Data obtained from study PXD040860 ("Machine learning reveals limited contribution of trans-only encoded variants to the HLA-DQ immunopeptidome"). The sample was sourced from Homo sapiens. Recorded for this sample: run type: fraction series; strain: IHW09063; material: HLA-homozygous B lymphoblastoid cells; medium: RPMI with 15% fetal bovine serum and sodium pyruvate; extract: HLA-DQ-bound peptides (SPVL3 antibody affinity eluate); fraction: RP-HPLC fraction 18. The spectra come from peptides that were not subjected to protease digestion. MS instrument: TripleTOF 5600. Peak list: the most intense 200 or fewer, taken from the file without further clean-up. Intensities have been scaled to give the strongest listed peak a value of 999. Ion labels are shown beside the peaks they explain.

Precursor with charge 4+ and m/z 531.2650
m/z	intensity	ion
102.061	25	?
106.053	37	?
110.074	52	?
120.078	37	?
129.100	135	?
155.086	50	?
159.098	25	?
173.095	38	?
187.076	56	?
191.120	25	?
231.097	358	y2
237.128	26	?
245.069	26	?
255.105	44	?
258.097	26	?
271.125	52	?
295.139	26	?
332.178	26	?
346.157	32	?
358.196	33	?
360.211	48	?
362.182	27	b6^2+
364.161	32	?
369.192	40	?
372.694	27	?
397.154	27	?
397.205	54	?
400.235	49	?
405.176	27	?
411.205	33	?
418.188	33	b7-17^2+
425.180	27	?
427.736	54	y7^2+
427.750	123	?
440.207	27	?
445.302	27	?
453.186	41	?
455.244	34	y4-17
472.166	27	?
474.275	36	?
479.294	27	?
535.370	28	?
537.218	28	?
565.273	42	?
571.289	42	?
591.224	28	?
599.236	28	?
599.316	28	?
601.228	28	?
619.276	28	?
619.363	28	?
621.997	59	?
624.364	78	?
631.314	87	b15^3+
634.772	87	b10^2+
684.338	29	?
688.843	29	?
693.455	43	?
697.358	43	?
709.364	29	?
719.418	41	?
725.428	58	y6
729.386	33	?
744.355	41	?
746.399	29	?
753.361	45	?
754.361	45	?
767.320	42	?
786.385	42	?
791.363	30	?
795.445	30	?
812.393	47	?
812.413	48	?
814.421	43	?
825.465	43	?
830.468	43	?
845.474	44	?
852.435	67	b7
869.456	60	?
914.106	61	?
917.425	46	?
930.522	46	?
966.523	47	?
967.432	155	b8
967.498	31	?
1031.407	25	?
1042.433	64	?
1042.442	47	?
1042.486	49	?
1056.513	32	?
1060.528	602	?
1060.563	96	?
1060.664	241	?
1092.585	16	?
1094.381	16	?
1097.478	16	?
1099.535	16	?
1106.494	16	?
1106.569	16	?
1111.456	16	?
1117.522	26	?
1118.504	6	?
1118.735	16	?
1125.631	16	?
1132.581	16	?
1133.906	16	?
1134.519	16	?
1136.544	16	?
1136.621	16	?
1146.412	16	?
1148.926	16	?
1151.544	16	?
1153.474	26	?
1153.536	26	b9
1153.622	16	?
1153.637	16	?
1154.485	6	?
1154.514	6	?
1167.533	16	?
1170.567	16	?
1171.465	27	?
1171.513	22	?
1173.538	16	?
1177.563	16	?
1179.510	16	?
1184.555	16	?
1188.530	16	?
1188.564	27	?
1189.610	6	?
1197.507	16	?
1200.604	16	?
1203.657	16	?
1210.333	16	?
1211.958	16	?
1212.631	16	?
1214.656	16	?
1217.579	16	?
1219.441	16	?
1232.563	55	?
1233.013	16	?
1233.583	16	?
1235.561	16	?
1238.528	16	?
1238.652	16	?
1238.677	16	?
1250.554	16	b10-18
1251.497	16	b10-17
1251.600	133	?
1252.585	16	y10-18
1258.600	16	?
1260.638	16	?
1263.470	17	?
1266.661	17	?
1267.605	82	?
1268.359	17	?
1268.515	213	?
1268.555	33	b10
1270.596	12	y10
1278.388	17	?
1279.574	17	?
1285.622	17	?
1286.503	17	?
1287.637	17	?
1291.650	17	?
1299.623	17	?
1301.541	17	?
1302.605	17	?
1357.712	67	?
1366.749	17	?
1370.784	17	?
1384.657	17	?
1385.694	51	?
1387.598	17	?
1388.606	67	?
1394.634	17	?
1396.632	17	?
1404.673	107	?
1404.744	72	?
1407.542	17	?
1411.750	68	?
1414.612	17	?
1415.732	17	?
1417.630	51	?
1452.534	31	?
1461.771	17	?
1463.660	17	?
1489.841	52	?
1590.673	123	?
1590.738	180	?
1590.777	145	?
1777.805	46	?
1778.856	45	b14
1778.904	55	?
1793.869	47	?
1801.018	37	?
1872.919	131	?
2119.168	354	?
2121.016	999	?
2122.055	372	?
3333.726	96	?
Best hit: PEDRKPEDWDERPKIPD
Match confidence: high, 90%
Calculated mass: 2121.0127 Da
Precursor error: +8.6 ppm
Share of listed intensity explained: 11%
Bond coverage: 8 of 16
Protein's organism: Homo sapiens
Observed mass: 2121.031 Da
Order taken from the database: P1-P6, R12-K14, P16-D17